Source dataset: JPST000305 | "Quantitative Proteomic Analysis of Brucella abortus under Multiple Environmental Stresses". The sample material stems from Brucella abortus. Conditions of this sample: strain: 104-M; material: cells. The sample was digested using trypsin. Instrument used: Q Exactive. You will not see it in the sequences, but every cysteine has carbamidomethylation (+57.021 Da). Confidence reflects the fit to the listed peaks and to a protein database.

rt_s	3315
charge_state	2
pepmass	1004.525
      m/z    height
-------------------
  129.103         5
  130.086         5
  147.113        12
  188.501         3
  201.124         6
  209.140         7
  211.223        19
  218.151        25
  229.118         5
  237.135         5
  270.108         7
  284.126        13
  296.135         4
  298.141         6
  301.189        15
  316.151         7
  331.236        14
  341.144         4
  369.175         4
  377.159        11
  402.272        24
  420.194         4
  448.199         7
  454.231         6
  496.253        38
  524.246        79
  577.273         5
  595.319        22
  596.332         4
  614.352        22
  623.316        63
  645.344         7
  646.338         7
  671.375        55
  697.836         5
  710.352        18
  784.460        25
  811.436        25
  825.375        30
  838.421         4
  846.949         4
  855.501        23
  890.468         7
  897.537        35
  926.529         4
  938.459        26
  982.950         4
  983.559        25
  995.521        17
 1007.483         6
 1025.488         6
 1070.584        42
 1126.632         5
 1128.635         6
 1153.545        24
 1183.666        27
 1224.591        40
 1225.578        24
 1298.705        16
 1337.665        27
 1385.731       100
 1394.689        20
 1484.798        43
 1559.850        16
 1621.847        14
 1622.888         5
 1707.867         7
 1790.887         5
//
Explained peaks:
147.11: y1
218.15: y2
331.24: y3
402.27: y4
614.35: y6
671.38: y7
784.46: y8
855.50: y9
926.53: y10
983.56: y11
1070.58: y12
1183.67: y13
1298.71: y14
1385.73: y15
1484.80: y16
1621.85: y17
811.44: y17^2
846.95: y18^2
890.47: y19^2
229.12: b2
316.15: b3
524.25: b5
623.32: b6
710.35: b7
825.38: b8
938.46: b9
1025.49: b10
1153.55: b12
577.27: b12^2
1224.59: b13
1337.67: b14
1394.69: b15
1790.89: b19
129.10: y1-H2O
130.09: y1-NH3
596.33: y6-H2O
298.14: b3-H2O
369.18: b4-H2O
1007.48: b10-H2O
201.12: a2
496.25: a5
595.32: a6
995.52: precursor-H2O^2
209.14: internal HV-CO
237.14: internal HV
270.11: internal GPD
284.13: internal PDA
296.14: internal SAH
341.14: internal GPDA
Possible identities:
  DLSAHVSDLSGAALGPDALAK - 0.99
Elemental formula: C86H142N24O31
Calculated monoisotopic mass: 2007.0273 Da
Explained intensity: 84%
Backbone bonds with an ion: 18 of 20
Protein: Fumarylacetoacetate hydrolase family protein (BruAb1_0239, Q57FD8)
Order not shown by the fragments: D1-L2, P16-D17